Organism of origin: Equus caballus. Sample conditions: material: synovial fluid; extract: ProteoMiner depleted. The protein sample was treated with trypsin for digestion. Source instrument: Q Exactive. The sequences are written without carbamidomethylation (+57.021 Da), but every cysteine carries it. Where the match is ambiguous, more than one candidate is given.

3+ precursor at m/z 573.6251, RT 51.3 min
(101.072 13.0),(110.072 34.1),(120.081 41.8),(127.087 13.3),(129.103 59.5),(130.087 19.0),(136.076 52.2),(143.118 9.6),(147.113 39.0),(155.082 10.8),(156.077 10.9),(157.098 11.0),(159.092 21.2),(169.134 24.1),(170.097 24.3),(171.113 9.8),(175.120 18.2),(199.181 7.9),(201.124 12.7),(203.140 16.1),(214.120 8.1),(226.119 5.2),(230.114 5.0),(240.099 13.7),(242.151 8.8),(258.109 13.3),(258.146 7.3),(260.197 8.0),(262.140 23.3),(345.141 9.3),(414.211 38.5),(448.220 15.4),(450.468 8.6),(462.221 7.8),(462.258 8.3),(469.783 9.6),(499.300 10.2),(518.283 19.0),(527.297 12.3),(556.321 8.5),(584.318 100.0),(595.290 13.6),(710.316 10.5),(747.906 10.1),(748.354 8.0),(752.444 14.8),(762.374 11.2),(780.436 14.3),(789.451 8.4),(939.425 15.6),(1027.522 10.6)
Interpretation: REQLGPVTQDFWDK
Reliability: 99%
Next best: none found
Calculated mass: 1717.8424 Da; Mass error: +6.4 ppm; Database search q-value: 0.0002; Protein match: Apolipoprotein A-I (APOA1, A0A9L0RR06); Protein's organism: Equus caballus; Neutral mass: 1717.853 Da; Residues the ladder does not order: R1-Q3, P6-V7, T8-Q9
Labelled peaks: 101.072 = immonium Q; 120.081 = immonium F; 127.087 = internal GP-CO; 129.103 = y1-H2O; 130.087 = y1-NH3; 143.118 = internal LG-CO; 147.113 = y1; 155.082 = internal GP; 159.092 = immonium W; 171.113 = internal LG; 201.124 = internal VT; 230.114 = internal TQ; 240.099 = internal EQ-H2O; 242.151 = internal QL; 258.109 = internal EQ; 262.140 = y2; 345.141 = internal TQD; 414.211 = b3; 448.220 = y3; 499.300 = a4; 527.297 = b4; 556.321 = a5; 584.318 = b5; 595.290 = y4; 710.316 = y5; 752.444 = a7; 780.436 = b7; 939.425 = y7